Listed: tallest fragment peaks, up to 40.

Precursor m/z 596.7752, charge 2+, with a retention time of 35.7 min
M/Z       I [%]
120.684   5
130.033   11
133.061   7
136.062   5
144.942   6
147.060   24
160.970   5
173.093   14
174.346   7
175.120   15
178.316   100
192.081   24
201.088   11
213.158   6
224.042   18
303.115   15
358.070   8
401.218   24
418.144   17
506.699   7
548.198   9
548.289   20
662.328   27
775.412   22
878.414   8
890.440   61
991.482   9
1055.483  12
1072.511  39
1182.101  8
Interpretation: C(pam)QDINFPER (prob. 99%)
PTMs: propionamide on C1; Residues the ladder does not order: C1-Q2, P7-E8
Interpreted peaks: 890.440 [y7] | 662.328 [y5] | 401.218 [y3] | 147.060 [a1] | 775.412 [y6] | 548.289 [y4] | 418.144 [b3] | 303.115 [b2] | 175.120 [y1]

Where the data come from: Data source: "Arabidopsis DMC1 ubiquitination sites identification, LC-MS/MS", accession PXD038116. Recorded for this sample: organism: Arabidopsis thaliana; material: recombinant DMC1 protein purified from Escherichia coli; treatment: in vitro ubiquitination assay. Protein digestion was performed with trypsin. Acquired on Orbitrap Fusion Lumos.